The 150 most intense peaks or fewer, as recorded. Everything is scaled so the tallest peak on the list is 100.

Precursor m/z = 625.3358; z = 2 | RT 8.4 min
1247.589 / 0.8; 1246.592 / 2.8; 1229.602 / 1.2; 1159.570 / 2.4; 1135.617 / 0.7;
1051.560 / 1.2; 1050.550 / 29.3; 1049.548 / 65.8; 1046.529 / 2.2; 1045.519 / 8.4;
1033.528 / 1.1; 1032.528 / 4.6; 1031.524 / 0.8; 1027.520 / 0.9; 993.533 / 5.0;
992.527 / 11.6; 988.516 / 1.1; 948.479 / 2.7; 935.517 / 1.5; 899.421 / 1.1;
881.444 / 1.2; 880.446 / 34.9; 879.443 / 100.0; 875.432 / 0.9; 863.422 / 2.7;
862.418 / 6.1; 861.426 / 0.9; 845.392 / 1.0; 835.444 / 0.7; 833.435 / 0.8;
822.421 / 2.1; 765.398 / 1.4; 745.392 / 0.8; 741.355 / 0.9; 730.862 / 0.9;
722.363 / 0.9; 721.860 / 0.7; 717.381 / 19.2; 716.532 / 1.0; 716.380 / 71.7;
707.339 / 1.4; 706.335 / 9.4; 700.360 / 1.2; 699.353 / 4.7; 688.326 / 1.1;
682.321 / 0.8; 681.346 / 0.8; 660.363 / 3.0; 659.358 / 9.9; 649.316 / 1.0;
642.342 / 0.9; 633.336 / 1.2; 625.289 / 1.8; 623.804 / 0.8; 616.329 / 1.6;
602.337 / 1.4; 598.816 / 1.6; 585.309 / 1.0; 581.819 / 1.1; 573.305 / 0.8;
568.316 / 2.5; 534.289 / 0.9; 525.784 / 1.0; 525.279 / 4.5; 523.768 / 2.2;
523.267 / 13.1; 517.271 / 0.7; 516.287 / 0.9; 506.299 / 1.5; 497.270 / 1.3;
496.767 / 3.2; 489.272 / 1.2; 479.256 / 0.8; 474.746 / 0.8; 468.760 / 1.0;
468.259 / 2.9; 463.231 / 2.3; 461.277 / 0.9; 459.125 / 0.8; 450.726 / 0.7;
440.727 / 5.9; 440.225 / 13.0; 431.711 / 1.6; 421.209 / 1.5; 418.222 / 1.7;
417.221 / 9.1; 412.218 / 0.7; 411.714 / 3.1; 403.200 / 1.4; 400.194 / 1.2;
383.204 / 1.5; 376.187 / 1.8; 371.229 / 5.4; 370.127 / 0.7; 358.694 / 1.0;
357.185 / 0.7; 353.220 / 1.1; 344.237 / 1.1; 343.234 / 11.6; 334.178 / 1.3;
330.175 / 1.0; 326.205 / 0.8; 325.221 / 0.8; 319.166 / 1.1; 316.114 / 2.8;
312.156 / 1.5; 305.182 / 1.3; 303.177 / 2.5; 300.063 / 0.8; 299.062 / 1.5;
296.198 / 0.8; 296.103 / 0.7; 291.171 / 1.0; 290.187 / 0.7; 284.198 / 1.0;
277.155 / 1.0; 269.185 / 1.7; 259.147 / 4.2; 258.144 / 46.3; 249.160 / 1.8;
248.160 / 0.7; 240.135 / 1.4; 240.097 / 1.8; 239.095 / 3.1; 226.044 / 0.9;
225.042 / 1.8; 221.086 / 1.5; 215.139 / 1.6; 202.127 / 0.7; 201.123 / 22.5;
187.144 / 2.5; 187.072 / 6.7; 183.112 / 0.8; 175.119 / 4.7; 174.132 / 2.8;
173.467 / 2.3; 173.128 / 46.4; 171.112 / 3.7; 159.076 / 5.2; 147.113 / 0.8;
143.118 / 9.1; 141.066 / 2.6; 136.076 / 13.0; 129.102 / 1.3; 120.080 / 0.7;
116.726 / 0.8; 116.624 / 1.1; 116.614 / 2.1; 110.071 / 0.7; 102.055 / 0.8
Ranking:
* SLGLYGK[+114.0429]NQR 0.99
Modified residues: a diglycine remnant of ubiquitin on K7; Formula: C53H88N18O17; Calculated monoisotopic mass: 1248.6575 Da; Backbone bonds with an ion: 9 of 9; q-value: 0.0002; Precursor neutral mass: 1248.657 Da
Annotation: 175.12 = y(1) +R, 303.18 = y(2) +Q, 417.22 = y(3) +N, 659.36 = y(4) +K[+114.0429], 716.38 = y(5) +G, 358.69 = y(5)++, 879.44 = y(6) +Y, 440.23 = y(6)++, 992.53 = y(7) +L, 496.77 = y(7)++, 1049.55 = y(8) +G, 525.28 = y(8)++, 581.82 = y(9)++ +L, 201.12 = b(2) +SL, 258.14 = b(3) +G, 371.23 = b(4) +L, 534.29 = b(5) +Y, 400.19 = y(3)-NH3, 699.35 = y(5)-NH3, 862.42 = y(6)-NH3, 431.71 = y(6)-NH3++, 1032.53 = y(8)-NH3, 183.11 = b(2)-H2O, 240.14 = b(3)-H2O, 353.22 = b(4)-H2O, 573.31 = b(6)-H2O, 173.13 = a(2), 343.23 = a(4), 506.30 = a(5), 616.33 = prec-H2O++, 143.12 = LG-CO internal, 171.11 = LG internal, 249.16 = LY-CO internal, 277.16 = LY internal, 284.20 = LGL internal, 334.18 = GLY internal, 357.19 = K[+114.0429]N internal, 463.23 = YGK[+114.0429] internal, 136.08 = imm(Y), 174.13 = a(2) 13C, 202.13 = b(2) 13C, 259.15 = b(3) 13C, 344.24 = a(4) 13C, 418.22 = y(3) 13C, 440.73 = y(6)++ 13C, 497.27 = y(7)++ 13C, 525.78 = y(8)++ 13C, 660.36 = y(4) 13C, 700.36 = y(5)-NH3 13C, 717.38 = y(5) 13C, 863.42 = y(6)-NH3 13C, 880.45 = y(6) 13C, 881.44 = y(6) 13C2, 993.53 = y(7) 13C, 1033.53 = y(8)-NH3 13C, 1050.55 = y(8) 13C, 1051.56 = y(8) 13C2

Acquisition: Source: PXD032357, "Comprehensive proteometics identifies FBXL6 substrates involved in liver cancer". Biological source: Mus musculus. Conditions of this sample: material: liver tissue; health: hepatocellular carcinoma. Enzyme: trypsin. The fragmentation method was HCD, and the measurements were made on Orbitrap Fusion.